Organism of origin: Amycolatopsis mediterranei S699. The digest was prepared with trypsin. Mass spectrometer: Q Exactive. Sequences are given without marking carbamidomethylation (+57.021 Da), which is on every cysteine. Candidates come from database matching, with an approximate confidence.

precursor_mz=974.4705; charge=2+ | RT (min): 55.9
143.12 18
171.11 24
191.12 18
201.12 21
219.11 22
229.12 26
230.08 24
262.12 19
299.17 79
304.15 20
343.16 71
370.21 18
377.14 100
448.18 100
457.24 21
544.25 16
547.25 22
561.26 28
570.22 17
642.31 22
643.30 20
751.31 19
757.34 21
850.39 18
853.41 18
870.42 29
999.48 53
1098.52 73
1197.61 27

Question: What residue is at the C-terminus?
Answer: It is aspartate (D).

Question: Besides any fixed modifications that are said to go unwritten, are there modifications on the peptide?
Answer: The answer is no.

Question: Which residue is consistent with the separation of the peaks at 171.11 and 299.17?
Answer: The gap comes to 128.06. The residue that fits is glutamine (Q), residue mass 128.06.

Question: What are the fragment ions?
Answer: 304.15 -> y3 | 751.31 -> y7 | 850.39 -> y8 | 171.11 -> b2 | 299.17 -> b3 | 370.21 -> b4 | 457.24 -> b5 | 642.31 -> b7 | 757.34 -> b8 | 870.42 -> b9 | 999.48 -> b10 | 1098.52 -> b11 | 1197.61 -> b12 | 853.41 -> b9-NH3 | 143.12 -> a2 | 191.12 -> internal AF-CO | 201.12 -> internal DI-CO | 219.11 -> internal AF | 229.12 -> internal DI | 262.12 -> internal FN | 343.16 -> internal NDL | 377.14 -> internal FND | 448.18 -> internal AFND

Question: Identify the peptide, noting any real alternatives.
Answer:
1. AVQASGQDIEVVAFNDLGD (prob. 0.99)